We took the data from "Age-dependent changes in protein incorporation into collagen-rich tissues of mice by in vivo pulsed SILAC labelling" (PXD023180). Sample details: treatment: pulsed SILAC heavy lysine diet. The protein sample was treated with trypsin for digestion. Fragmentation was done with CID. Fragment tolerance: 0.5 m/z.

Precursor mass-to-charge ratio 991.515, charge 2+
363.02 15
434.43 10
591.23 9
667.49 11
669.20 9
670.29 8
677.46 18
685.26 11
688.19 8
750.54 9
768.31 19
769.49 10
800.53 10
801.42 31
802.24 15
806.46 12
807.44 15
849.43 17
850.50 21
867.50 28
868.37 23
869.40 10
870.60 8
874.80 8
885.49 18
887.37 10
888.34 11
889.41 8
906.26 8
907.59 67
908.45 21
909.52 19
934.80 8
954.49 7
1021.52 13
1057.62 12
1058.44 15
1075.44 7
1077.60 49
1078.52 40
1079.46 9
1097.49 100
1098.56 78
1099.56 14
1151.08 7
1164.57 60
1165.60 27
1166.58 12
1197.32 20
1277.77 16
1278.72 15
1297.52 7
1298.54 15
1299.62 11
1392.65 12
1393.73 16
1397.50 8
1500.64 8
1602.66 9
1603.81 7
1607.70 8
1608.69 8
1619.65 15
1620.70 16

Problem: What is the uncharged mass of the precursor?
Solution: It is 1981.015 Da, since (m/z − 1.00728) × 2 gives that value.

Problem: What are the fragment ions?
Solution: [(434.43, "y4"), (677.46, "y6"), (688.19, "b7-NH3 or y13-H2O^2+"), (800.53, "b8-H2O"), (801.42, "b8-NH3"), (802.24, "b8-NH3 M+1"), (806.46, "y7"), (887.37, "b9-H2O"), (888.34, "b9-NH3"), (907.59, "y8"), (908.45, "y8 M+1"), (1057.62, "b11-H2O"), (1058.44, "b11-NH3"), (1075.44, "b11"), (1077.60, "y10"), (1078.52, "y10 M+1"), (1164.57, "y11"), (1165.60, "y11 M+1"), (1277.77, "y12"), (1278.72, "y12 M+1"), (1392.65, "y13"), (1602.66, "b16-NH3"), (1603.81, "b16-NH3 M+1"), (1607.70, "y16"), (1608.69, "y16 M+1"), (1619.65, "b16"), (1620.70, "b16 M+1")]

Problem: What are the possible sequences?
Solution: IFNSGADLSGITEENAPLK[Label:13C(6)] (confident, 99%)

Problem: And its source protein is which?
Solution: Alpha-1-antitrypsin 1-5 (Serpina1e, Q00898), residues 329 to 347.